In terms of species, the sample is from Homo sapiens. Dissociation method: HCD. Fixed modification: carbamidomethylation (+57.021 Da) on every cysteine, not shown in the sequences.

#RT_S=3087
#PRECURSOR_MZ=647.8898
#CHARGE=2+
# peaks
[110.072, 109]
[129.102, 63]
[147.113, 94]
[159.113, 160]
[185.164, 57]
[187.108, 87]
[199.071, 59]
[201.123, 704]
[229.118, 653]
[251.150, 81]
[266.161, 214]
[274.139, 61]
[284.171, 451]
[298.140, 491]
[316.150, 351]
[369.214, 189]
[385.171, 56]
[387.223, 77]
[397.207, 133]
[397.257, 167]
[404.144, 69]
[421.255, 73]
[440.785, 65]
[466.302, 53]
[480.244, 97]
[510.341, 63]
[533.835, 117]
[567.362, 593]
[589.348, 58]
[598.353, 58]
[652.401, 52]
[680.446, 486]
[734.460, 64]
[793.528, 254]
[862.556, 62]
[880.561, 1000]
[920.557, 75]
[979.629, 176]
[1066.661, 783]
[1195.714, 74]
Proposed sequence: VESVSLLGLIHK
P(correct): 99%
Competing matches: none
Modifications: none
Chemical formula: C59H103N15O17
Precursor mass error: -0.5 ppm
Matched intensity: 91%
Cleavages seen: 11 of 11
Source protein: Protein IFIT1 homolog B (IFIT1B, Q5T764)
Residues: 437-448
Measured neutral mass: 1293.765 Da
Peak annotations:
y8	880.561
y10	1066.661
a2	201.123
b2	229.118
y5	567.362
b3-H2O	298.140
y6	680.446
y2	284.171
b3	316.150
y7	793.528
y2-H2O	266.161
y9	979.629
y3	397.257
internal-SV-CO	159.113
b4-H2O	397.207
y10++	533.835
imm. H	110.072
y1	147.113
internal-SV	187.108
internal-IH	251.150
internal-SVSL	387.223
y11	1195.714
internal-GLIH	421.255
y8++	440.785
y1-H2O	129.102
y4	510.341
y8-H2O	862.556
internal-SVS	274.139
y11++	598.353
y11-H2O++	589.348